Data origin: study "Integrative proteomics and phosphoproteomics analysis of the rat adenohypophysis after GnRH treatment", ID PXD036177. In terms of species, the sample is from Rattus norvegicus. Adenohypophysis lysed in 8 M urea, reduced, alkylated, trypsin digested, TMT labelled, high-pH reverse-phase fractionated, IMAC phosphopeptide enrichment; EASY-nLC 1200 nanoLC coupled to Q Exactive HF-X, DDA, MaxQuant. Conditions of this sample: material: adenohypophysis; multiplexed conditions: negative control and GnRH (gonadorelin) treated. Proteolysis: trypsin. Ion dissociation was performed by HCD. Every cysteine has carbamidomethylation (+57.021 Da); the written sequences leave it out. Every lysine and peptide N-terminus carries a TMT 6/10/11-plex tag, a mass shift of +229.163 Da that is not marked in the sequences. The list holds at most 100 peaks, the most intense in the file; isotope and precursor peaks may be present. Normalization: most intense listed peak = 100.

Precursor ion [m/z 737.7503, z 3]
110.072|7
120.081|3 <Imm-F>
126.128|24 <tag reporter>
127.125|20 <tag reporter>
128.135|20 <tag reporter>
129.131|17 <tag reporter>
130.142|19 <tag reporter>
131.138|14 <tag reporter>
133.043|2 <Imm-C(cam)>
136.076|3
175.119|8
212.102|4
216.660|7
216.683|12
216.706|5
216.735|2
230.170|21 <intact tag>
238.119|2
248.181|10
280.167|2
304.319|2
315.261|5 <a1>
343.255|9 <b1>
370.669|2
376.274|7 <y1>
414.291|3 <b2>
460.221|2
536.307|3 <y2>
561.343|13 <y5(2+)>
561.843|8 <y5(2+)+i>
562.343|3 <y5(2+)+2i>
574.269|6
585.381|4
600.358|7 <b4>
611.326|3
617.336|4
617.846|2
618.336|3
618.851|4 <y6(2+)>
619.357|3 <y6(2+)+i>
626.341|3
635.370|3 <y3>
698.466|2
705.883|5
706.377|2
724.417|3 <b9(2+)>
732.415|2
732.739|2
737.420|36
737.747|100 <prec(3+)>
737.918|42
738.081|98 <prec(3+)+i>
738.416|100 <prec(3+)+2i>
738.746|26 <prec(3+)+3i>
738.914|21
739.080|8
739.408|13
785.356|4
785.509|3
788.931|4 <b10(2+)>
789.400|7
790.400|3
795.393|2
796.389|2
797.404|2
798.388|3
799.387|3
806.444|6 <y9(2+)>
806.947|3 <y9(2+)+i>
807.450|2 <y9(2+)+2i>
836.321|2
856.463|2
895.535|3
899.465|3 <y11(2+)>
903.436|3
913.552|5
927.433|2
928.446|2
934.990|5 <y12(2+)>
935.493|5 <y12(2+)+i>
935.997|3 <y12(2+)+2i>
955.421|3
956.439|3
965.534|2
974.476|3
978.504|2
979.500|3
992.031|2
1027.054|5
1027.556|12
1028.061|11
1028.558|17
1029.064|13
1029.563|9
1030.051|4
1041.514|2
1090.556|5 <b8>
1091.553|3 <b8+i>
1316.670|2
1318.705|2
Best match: IAADFVEDKEVCK (high, 99%)
Mods: only the fixed ones; Formula: C90[13C]12H166N19[15N]3O29S; Error: +3.0 ppm; Explained intensity: 61%; Bond coverage: 9 of 12; Protein: Albumin (Alb, P02770); Species: Rattus norvegicus; Order not shown by the fragments: A3-D4, F5-E7